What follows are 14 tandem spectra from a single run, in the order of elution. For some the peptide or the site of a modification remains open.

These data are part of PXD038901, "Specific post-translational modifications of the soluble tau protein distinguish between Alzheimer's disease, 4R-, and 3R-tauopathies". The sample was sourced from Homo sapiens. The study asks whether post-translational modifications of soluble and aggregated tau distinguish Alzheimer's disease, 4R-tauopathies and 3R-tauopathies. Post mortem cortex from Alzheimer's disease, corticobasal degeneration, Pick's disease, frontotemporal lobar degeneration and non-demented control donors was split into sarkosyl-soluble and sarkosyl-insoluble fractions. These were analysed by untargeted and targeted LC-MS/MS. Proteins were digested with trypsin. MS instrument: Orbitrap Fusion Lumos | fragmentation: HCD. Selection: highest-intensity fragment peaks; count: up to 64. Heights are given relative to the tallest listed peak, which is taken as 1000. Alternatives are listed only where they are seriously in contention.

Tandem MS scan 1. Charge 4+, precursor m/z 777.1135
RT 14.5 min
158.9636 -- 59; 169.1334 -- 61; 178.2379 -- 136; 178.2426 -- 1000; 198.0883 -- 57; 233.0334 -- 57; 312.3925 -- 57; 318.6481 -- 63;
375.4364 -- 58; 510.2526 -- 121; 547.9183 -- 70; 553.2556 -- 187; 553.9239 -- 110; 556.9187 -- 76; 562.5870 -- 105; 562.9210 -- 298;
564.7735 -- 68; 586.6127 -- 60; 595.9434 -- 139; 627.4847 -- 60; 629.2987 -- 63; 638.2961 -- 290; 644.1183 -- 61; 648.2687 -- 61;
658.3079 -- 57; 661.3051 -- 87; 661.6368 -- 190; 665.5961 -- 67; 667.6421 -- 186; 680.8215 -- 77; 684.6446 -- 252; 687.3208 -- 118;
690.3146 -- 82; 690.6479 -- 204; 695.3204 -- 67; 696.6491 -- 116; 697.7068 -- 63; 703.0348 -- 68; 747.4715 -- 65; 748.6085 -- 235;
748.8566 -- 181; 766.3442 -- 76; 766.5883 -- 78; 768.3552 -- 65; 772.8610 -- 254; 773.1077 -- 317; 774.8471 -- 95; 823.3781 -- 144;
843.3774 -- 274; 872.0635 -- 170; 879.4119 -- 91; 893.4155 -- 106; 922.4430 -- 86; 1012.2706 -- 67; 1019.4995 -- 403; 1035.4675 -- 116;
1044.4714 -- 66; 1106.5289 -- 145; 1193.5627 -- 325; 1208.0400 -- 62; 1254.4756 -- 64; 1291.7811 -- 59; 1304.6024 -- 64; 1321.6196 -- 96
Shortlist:
1. DGSRHPGSSHRDTASHVQSSPVQSDSSTAK (confidence 0.90)
Molecular formula: C123H197N45O50
Calculated monoisotopic mass: 3104.4256 Da
Explained intensity: 34%
From protein: Filaggrin (FLG, P20930)
Ion assignments:
510.2526  y10(2+)
562.5870  b16(3+)
638.2961  b18(3+)
695.3204  y7
772.8610  prec-17(4+)
773.1077  prec-17(4+) isotope
774.8471  b15(2+)
823.3781  y8
843.3774  b16(2+)
922.4430  y9
1019.4995  y10
1035.4675  b20-17(2+)
1106.5289  y11
1193.5627  y12
1304.6024  y13-17
1321.6196  y13

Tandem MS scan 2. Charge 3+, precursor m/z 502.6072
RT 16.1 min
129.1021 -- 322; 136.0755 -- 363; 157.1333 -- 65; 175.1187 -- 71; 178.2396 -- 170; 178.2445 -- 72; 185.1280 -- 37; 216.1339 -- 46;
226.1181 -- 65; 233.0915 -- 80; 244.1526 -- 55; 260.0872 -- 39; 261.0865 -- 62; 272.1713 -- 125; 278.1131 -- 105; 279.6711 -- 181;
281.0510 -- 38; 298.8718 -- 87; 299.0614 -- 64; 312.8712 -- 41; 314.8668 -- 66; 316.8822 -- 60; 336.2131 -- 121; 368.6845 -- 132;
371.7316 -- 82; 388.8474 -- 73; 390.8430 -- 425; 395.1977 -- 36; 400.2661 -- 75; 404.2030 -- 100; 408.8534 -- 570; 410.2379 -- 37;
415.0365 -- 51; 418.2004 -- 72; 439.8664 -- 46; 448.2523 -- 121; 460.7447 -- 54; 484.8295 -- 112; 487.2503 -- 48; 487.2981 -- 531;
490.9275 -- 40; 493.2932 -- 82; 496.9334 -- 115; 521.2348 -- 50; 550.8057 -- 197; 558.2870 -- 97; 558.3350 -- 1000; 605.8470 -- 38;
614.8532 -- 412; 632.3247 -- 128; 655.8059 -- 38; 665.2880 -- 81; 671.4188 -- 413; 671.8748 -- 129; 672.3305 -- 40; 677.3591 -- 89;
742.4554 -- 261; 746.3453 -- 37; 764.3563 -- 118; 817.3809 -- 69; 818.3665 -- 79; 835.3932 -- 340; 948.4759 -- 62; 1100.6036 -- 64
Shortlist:
1. YNKDGSVAIASKPR (confidence 0.99)
Molecular formula: C65H108N20O21
Calculated monoisotopic mass: 1504.7998 Da
Explained intensity: 65%
From protein: Succinyl-CoA:3-ketoacid coenzyme A transferase 1, mitochondrial (OXCT1, P55809)
Ion assignments:
136.0755  Y immonium
157.1333  int. AI-28
175.1187  y1
185.1280  int. AI
216.1339  int. SK
244.1526  y4(2+)
260.0872  int. DGS
261.0865  b2-17
272.1713  y2
278.1131  b2
279.6711  y5(2+)
336.2131  y6(2+)
371.7316  y7(2+)
400.2661  y3
410.2379  y12(3+)
418.2004  b8(2+)
448.2523  y13(3+)
487.2981  y4
493.2932  y10(2+)
496.9334  prec-17(3+)
521.2348  b4
550.8057  y11(2+)
558.3350  y5
605.8470  y12-18(2+)
614.8532  y12(2+)
665.2880  b6
671.4188  y6
671.8748  y13(2+)
742.4554  y7
746.3453  b7-18
764.3563  b7
817.3809  b8-18
818.3665  b8-17
835.3932  b8
948.4759  b9
1100.6036  y11

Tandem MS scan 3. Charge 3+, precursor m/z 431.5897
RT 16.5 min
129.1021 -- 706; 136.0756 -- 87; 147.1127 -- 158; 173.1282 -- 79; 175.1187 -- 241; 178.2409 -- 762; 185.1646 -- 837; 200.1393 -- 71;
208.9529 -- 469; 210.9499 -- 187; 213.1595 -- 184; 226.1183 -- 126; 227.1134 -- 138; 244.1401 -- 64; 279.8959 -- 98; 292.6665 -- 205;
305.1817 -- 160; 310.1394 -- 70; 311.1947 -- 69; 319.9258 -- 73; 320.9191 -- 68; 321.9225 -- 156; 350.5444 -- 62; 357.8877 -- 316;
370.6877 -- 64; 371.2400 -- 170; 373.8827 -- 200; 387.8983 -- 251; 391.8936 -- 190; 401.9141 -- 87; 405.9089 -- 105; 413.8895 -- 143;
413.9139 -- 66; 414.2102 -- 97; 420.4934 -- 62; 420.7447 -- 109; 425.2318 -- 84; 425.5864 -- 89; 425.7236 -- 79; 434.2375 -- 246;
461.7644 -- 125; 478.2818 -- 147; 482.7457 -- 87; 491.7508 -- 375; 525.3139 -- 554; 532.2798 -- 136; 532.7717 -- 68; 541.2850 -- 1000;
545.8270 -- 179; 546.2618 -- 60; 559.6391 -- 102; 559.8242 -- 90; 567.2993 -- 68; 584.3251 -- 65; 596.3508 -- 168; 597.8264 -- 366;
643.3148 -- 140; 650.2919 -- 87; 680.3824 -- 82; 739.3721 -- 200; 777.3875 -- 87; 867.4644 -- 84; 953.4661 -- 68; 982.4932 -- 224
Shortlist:
1. SRPSRIPQPVR (confidence 0.99)
Molecular formula: C55H97N21O15
Calculated monoisotopic mass: 1291.7473 Da
Explained intensity: 18%
From protein: Triple functional domain protein (TRIO, O75962)
Ion assignments:
175.1187  y1
227.1134  b2-17
244.1401  b2
292.6665  b5(2+)
350.5444  y9(3+)
371.2400  y3
425.5864  prec-18(3+)
461.7644  b8(2+)
525.3139  y9(2+)
559.8242  b10(2+)
567.2993  b5-17
584.3251  b5
596.3508  y5
680.3824  b6-17
Another precursor seems to contribute: VIVDKYRDGTK/3 at m/z 431.91, with y1 147.1127, b2 213.1595, y3 305.1817, y6 739.3721, y7 867.4644, y8 982.4932

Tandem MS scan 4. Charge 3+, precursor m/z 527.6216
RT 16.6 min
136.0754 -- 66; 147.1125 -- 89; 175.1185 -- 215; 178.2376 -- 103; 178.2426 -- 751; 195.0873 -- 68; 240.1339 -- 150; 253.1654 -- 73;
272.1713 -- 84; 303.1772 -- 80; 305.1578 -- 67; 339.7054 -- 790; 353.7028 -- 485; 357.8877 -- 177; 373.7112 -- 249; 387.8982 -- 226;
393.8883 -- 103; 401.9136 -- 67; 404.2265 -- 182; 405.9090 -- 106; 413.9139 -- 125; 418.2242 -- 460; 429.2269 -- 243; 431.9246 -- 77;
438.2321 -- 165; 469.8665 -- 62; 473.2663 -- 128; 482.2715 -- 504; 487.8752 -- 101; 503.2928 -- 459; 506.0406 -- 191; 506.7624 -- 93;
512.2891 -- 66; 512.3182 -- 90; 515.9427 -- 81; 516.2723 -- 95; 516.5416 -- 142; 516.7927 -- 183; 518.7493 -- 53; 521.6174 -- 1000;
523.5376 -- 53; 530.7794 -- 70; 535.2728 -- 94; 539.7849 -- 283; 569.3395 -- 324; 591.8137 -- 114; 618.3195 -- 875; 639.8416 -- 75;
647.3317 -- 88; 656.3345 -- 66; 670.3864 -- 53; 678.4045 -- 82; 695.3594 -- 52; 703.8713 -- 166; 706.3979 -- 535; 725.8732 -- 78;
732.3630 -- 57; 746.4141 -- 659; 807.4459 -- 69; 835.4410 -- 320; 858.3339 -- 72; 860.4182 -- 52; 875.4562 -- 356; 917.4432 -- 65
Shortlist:
1. LRELGHEKDSLQR (confidence 0.99)
Molecular formula: C66H113N23O22
Calculated monoisotopic mass: 1579.8431 Da
Explained intensity: 66%
From protein: Liprin-alpha-3 (PPFIA3, O75145)
Ion assignments:
175.1185  y1
195.0873  int. GH
253.1654  b2-17
303.1772  y2
353.7028  b6(2+)
373.7112  y6(2+)
418.2242  b7(2+)
429.2269  y7-18(2+)
438.2321  y7(2+)
473.2663  b8-18(2+)
482.2715  b8(2+)
503.2928  y4
506.7624  y8(2+)
512.3182  b4
521.6174  prec-18(3+)
530.7794  b9-18(2+)
535.2728  y9(2+)
539.7849  b9(2+)
569.3395  b5
591.8137  y10(2+)
618.3195  y5
639.8416  b11(2+)
647.3317  y11-18(2+)
656.3345  y11(2+)
678.4045  a6
695.3594  b12-17(2+)
703.8713  b12(2+)
706.3979  b6
725.8732  y12-17(2+)
746.4141  y6
807.4459  a7
835.4410  b7
875.4562  y7

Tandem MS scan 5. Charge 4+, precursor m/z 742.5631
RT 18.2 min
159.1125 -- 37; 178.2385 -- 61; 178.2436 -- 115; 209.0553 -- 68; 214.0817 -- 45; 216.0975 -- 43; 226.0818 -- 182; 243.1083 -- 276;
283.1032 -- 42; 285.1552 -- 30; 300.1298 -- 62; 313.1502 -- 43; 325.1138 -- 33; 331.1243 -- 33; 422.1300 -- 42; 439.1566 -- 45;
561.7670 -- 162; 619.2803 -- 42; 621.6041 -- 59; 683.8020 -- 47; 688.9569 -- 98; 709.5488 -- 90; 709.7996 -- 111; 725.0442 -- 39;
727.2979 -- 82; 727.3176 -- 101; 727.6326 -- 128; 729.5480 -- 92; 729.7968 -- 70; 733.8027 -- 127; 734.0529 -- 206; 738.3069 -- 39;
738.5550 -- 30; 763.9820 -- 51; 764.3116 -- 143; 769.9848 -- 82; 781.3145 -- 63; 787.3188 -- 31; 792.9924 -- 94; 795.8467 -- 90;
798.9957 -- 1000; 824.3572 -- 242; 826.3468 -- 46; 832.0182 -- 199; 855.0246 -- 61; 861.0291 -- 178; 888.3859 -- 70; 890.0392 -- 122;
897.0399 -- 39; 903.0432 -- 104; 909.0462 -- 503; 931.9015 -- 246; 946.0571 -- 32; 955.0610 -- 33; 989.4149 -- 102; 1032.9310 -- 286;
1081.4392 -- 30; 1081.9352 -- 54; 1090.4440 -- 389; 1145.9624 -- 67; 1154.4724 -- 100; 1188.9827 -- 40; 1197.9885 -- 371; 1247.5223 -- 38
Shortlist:
1. NQGSSVSQDSDSQGHSEDSERWSGSASR (confidence 0.99)
Molecular formula: C114H175N41O53
Calculated monoisotopic mass: 2966.2259 Da
Explained intensity: 74%
From protein: Filaggrin (FLG, P20930)
Ion assignments:
216.0975  int. SQ
226.0818  b2-17
243.1083  b2
283.1032  b3-17
300.1298  b3
331.1243  int. SQD
561.7670  y10(2+)
619.2803  y11(2+)
621.6041  y17(3+)
683.8020  y12(2+)
688.9569  y19(3+)
727.2979  y20(3+)
727.3176  y13(2+)
727.6326  y20(3+) isotope
738.3069  prec-17(4+)
738.5550  prec-17(4+) isotope
769.9848  y21(3+)
795.8467  y14(2+)
798.9957  y22(3+)
824.3572  y15(2+)
832.0182  y23(3+)
861.0291  y24(3+)
888.3859  y16(2+)
890.0392  y25(3+)
909.0462  y26(3+)
931.9015  y17(2+)
989.4149  y18(2+)
1032.9310  y19(2+)
1081.4392  y20-18(2+)
1081.9352  y20-17(2+)
1090.4440  y20(2+)
1145.9624  y21-17(2+)
1154.4724  y21(2+)
1188.9827  y22-18(2+)
1197.9885  y22(2+)
1247.5223  y23(2+)

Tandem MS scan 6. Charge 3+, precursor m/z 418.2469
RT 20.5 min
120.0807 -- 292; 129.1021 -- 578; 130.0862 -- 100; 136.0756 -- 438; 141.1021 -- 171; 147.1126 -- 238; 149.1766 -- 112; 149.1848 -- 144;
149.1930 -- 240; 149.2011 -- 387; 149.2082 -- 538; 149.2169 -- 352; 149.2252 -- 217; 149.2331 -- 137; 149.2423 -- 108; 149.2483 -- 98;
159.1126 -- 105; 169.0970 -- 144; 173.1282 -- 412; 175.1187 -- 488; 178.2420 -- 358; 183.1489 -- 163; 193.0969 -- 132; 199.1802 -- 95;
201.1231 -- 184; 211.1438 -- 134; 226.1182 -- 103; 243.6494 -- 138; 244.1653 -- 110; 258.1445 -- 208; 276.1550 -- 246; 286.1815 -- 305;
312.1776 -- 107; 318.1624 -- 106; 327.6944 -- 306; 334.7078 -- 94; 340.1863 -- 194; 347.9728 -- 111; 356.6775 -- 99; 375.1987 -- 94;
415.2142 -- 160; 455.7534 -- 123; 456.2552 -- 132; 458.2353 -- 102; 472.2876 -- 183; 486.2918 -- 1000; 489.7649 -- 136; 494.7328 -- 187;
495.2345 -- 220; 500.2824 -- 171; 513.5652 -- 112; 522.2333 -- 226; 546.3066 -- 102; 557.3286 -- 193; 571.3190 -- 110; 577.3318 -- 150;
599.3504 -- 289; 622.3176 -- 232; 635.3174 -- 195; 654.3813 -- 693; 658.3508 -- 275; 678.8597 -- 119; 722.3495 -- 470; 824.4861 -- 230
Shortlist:
1. VSNKGLPAPIEK (confidence 0.99)
Molecular formula: C56H97N15O17
Calculated monoisotopic mass: 1251.7187 Da
Explained intensity: 33%
From protein: Immunoglobulin heavy constant gamma 2 (IGHG2, P01859)
Ion assignments:
129.1021  y1-18
130.0862  y1-17
147.1126  y1
159.1126  a2
169.0970  b2-18
243.6494  y4(2+)
258.1445  y2-18
276.1550  y2
327.6944  y6(2+)
340.1863  int. PIE
486.2918  y4
557.3286  y5
577.3318  y11(2+)
599.3504  b6
654.3813  y6
824.4861  y8

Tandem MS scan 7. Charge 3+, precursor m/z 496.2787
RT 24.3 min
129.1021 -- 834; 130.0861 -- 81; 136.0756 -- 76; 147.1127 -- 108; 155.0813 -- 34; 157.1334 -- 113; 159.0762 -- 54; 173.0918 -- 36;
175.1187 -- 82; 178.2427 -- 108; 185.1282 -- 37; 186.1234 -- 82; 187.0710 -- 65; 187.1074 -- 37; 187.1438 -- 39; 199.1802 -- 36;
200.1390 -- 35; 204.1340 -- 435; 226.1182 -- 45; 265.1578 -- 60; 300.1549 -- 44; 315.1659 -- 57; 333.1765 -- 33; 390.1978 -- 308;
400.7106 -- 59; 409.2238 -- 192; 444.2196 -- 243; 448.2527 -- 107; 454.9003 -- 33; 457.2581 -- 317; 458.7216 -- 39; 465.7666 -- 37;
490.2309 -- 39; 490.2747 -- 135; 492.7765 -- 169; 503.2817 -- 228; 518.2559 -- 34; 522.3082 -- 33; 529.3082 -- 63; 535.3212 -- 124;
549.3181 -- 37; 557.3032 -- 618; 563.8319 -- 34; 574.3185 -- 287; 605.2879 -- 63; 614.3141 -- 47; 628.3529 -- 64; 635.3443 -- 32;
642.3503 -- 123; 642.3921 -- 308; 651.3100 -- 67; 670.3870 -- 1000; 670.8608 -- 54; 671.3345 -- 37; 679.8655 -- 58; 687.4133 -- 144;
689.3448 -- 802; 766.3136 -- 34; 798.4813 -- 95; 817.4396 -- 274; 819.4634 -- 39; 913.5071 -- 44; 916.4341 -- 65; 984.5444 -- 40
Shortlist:
1. GRTELLKDAIGEGK (confidence 0.99)
Molecular formula: C63H111N19O22
Calculated monoisotopic mass: 1485.8151 Da
Explained intensity: 85%
From protein: Myelin-oligodendrocyte glycoprotein (MOG, Q16653)
Ion assignments:
129.1021  y1-18
130.0861  y1-17
147.1127  y1
157.1334  int. AI-28
159.0762  int. DA-28
185.1282  int. AI
186.1234  y2-18
187.0710  int. DA
187.1074  y2-17
204.1340  y2
300.1549  int. DAI
315.1659  y3-18
333.1765  y3
390.1978  y4
400.7106  y8-17(2+)
409.2238  y8(2+)
444.2196  b4
448.2527  b8-18(2+)
457.2581  b8(2+)
465.7666  y9(2+)
490.2747  prec-18(3+)
492.7765  b9(2+)
503.2817  y5
522.3082  y10(2+)
529.3082  a5
549.3181  b10(2+)
557.3032  b5
574.3185  y6
628.3529  y12-18(2+)
642.3503  b12(2+)
642.3921  a6
670.3870  b6
670.8608  b13(2+)
671.3345  y7-18
689.3448  y7
798.4813  b7
817.4396  y8
913.5071  b8
984.5444  b9

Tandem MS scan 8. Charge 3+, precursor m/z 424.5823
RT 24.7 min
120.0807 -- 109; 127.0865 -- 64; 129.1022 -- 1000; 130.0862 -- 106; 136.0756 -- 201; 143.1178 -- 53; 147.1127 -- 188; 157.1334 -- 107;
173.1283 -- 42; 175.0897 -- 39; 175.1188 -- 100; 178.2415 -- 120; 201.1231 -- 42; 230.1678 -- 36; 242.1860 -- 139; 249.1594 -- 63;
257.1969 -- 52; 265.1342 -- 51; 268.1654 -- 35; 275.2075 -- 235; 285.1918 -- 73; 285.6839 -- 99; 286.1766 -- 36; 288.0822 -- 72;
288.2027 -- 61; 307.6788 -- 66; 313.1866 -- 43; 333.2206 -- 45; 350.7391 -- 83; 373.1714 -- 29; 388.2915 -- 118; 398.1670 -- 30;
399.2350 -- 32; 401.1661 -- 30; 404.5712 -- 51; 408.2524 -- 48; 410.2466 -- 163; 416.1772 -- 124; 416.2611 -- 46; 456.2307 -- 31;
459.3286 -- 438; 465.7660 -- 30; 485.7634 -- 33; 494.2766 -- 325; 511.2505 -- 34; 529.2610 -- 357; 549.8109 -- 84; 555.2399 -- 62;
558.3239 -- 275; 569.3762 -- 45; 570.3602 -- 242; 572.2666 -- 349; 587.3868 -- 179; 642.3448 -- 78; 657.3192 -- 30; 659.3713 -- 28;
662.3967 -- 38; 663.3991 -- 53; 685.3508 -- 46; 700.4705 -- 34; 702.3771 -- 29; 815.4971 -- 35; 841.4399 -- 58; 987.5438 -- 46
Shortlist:
1. IQSQDIKALQK (confidence 0.90)
Molecular formula: C55H98N16O18
Calculated monoisotopic mass: 1270.7245 Da
Explained intensity: 36%
From protein: Isoform B of POU domain, class 5, transcription factor 1 (POU5F1, Q01860-2)
Ion assignments:
129.1022  y1-18
130.0862  y1-17
147.1127  y1
285.6839  y5-17(2+)
313.1866  int. ALQ
350.7391  y6(2+)
408.2524  y7(2+)
555.2399  b5-17
570.3602  y5-17
572.2666  b5
587.3868  y5
685.3508  b6
700.4705  y6
815.4971  y7

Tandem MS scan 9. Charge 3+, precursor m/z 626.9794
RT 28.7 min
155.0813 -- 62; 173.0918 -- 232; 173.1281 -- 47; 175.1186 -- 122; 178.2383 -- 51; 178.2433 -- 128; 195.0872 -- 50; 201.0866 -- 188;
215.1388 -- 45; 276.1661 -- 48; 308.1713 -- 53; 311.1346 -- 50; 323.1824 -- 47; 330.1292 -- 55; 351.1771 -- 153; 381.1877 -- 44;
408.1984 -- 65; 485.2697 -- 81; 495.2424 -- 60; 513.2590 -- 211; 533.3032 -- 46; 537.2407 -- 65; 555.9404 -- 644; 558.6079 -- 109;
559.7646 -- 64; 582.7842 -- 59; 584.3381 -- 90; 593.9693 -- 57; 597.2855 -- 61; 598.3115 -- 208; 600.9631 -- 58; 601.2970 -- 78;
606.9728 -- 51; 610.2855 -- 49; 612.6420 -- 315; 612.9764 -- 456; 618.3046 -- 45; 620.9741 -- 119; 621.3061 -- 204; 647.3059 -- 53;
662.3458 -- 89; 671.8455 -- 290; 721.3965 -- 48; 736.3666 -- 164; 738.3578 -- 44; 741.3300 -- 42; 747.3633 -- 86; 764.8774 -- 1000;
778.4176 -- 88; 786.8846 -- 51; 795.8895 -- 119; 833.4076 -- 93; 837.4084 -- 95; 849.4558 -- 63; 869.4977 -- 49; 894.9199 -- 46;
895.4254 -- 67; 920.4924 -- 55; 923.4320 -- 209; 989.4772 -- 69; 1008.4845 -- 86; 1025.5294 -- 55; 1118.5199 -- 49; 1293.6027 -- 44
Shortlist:
1. [-17.0265]-QHLRDQLDEVEKETR (confidence 0.90)
Molecular formula: C78H127N25O29
Calculated monoisotopic mass: 1877.9232 Da
Explained intensity: 12%
From protein: Intersectin-1 (ITSN1, Q15811)
Ion assignments:
175.1186  y1
276.1661  y2
381.1877  b6(2+)
495.2424  b8(2+)
533.3032  y4
559.7646  b9(2+)
620.9741  prec-18(3+)
621.3061  prec-17(3+)
662.3458  y5
989.4772  b8
1118.5199  b9

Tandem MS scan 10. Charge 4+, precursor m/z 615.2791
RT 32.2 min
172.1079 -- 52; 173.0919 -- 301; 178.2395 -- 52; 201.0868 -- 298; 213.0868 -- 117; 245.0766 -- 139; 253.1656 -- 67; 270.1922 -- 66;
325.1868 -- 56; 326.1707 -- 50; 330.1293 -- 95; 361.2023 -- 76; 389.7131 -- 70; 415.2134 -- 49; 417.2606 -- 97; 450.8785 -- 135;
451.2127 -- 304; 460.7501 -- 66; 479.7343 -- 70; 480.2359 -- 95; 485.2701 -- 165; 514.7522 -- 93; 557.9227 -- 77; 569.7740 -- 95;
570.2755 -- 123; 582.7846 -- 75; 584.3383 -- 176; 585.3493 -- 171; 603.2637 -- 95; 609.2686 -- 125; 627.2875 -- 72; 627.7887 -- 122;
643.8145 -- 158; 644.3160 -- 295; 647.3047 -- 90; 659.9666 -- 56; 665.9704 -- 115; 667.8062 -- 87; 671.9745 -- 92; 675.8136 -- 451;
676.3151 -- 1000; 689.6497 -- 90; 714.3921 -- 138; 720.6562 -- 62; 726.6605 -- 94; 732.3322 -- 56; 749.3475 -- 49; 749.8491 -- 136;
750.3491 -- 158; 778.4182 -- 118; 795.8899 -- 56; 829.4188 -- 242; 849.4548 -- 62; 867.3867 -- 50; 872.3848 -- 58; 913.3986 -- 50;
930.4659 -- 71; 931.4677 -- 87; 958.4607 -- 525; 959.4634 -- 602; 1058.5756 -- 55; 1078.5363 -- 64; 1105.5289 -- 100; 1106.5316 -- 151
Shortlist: no reliable match
Some peaks fit a peptide that may have been co-isolated: LRFPAEDEFPDLSAHNNHM[+15.9949]AK/4 at m/z 614.54, with b2 270.1922, b3 417.2606, b5 585.3493, b6 714.3921, b7 829.4188, y7 867.3867, b8 958.4607, b9 1105.5289

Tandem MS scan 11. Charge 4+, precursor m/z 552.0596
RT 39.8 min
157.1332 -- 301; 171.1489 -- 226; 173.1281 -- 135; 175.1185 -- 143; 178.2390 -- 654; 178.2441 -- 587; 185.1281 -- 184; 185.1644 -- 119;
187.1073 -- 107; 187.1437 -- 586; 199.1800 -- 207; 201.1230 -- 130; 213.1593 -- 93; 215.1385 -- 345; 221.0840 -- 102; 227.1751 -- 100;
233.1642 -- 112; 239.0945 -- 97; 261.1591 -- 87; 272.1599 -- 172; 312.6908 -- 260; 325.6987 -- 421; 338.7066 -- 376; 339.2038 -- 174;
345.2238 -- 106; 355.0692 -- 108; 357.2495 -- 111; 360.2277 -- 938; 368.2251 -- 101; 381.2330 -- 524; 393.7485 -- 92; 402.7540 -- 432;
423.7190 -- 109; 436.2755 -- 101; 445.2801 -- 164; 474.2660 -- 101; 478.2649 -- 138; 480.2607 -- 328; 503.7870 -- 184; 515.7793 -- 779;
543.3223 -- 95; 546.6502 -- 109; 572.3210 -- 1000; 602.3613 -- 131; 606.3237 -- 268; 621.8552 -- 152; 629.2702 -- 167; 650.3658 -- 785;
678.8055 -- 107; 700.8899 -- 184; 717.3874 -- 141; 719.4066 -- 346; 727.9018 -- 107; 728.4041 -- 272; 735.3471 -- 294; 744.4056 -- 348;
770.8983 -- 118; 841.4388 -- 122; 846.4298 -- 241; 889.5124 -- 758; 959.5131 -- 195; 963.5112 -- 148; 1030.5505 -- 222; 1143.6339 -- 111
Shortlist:
1. VKLFTESTGVLALEDKELGR (confidence 0.98)
Molecular formula: C98H165N25O32
Calculated monoisotopic mass: 2204.2052 Da
Explained intensity: 32%
Ion assignments:
175.1185  y1
345.2238  y3
423.7190  y7(2+)
474.2660  y4
480.2607  y8(2+)
515.7793  y9(2+)
572.3210  y10(2+)
602.3613  y5
621.8552  y11(2+)
650.3658  y12(2+)
700.8899  y13(2+)
717.3874  y6
744.4056  y14(2+)
846.4298  y7
959.5131  y8
963.5112  b9
1030.5505  y9
1143.6339  y10

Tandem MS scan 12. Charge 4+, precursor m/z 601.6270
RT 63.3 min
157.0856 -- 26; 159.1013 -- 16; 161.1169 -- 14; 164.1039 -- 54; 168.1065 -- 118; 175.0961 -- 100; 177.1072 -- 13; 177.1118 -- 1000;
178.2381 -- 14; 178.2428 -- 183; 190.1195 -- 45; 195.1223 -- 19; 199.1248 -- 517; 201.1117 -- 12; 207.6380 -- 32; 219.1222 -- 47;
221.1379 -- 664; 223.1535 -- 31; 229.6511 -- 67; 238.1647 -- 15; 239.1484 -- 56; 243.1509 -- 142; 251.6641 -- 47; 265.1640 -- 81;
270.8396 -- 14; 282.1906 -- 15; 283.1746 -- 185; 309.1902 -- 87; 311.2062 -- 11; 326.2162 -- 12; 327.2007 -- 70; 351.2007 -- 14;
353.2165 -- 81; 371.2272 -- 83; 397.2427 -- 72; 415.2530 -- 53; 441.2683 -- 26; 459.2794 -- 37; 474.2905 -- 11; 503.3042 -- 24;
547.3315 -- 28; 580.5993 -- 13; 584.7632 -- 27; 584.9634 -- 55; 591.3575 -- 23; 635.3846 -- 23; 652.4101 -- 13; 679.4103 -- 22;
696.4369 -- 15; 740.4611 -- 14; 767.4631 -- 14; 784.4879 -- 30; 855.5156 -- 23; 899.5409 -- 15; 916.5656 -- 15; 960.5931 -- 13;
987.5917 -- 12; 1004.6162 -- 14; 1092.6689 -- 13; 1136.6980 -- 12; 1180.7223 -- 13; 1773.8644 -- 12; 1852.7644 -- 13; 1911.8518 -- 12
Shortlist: no confident match

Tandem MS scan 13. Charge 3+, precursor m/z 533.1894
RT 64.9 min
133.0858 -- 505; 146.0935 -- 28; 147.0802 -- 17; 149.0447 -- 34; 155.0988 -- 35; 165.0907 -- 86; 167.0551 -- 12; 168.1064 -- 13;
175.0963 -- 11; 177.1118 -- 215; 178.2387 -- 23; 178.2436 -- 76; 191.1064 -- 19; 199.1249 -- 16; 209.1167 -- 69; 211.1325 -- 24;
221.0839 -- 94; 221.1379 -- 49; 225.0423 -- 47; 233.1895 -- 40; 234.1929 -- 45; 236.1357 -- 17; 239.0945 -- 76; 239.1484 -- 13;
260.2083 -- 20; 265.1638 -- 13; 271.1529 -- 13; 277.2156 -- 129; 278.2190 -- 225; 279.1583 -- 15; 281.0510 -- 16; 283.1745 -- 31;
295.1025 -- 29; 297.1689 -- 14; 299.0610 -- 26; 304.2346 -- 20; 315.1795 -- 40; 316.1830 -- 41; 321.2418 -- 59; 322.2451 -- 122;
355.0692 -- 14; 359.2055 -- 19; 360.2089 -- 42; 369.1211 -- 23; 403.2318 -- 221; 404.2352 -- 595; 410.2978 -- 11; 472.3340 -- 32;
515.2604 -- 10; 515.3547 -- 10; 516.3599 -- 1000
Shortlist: none found

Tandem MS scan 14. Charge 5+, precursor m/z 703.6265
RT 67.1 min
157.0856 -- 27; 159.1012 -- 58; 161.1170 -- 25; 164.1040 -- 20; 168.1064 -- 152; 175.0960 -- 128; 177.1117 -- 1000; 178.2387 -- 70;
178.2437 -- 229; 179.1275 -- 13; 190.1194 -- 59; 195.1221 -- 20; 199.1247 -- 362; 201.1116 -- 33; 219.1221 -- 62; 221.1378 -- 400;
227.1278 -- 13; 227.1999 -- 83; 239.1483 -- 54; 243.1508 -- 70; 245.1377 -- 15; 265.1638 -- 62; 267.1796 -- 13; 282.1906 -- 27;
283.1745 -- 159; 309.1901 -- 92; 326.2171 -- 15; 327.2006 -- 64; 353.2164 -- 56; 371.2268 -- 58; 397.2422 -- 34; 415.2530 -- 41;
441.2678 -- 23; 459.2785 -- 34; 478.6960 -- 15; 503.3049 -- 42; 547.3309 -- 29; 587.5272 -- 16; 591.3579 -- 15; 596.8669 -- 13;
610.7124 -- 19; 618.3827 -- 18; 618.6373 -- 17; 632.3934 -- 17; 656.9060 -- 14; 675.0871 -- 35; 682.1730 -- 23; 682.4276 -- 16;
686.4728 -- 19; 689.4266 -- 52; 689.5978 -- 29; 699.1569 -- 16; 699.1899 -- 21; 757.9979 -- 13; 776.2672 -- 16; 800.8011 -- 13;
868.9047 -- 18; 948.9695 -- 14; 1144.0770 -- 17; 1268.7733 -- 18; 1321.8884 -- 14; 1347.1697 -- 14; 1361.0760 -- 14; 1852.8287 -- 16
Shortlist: no confident match